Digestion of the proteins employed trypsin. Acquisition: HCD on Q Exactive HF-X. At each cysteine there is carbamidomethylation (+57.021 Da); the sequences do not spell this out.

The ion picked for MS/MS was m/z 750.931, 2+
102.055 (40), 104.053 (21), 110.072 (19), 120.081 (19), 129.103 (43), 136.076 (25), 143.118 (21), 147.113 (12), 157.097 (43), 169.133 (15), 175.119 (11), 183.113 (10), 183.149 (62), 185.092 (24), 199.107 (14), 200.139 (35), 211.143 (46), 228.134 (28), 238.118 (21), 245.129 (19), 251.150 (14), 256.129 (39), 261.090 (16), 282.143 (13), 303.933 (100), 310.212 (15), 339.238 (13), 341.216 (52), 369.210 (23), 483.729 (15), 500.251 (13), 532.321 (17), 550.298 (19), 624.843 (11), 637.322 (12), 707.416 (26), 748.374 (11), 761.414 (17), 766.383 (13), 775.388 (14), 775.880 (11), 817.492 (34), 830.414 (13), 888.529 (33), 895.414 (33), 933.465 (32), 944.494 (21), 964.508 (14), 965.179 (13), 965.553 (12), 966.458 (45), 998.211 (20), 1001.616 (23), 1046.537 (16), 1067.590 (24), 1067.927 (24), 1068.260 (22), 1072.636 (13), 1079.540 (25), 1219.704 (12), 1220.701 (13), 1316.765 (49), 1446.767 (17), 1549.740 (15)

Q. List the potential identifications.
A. SPPFALATALPFLR (secure, 99%)

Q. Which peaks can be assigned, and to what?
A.
| m/z | ion |
|---|---|
| 1316.765 | y12 |
| 157.097 | a2 |
| 817.492 | y7 |
| 888.529 | y8 |
| 707.416 | y13²⁺ |
| 185.092 | b2 |
| 1001.616 | y9 |
| 120.081 | imm. F |
| 532.321 | y4 |
| 1072.636 | y10 |
| 282.143 | b3 |
| 500.251 | b5 |
| 1220.701 | y11 M+1 |
| 1219.704 | y11 |
| 175.119 | y1 |

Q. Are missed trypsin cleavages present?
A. No missed sites.

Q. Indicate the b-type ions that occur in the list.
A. b2, b3 and b5.

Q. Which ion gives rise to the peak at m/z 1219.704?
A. m/z 1219.704 is identified as y11, representing the last 11 residues (FALATALPFLR), charge 1+.

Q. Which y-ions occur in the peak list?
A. y1, y4, y7, y8, y9, y10, y11, y12 and y13.